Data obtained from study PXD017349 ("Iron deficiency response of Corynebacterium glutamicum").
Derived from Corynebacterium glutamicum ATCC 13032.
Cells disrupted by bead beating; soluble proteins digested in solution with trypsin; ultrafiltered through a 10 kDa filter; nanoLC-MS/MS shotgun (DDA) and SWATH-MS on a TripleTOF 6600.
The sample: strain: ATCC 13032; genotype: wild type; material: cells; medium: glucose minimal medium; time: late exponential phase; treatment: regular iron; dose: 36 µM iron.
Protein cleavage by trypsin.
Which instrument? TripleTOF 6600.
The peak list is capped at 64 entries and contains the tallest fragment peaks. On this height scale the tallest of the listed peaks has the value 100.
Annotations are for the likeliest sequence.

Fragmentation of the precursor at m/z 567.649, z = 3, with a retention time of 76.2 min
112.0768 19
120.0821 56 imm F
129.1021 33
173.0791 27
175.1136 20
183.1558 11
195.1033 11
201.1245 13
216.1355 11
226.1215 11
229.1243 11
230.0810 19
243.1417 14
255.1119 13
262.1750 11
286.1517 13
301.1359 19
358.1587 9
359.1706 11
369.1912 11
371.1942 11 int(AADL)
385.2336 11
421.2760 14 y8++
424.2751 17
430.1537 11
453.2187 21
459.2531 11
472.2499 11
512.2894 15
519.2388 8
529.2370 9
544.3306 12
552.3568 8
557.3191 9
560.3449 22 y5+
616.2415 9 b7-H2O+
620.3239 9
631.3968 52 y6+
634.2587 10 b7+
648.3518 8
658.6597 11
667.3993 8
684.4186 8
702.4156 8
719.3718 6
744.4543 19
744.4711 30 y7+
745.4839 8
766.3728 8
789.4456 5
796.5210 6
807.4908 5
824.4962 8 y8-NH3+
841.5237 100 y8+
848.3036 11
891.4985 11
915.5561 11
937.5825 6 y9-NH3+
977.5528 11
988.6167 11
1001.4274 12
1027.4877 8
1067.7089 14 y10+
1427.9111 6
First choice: FGDGAADLLPLAGLSKR
Reliability: strong, 90%
Backbone bonds with an ion: 5 of 16
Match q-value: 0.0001
Measured neutral mass: 1699.925 Da
Order not shown by the fragments: F1-D7, G13-R17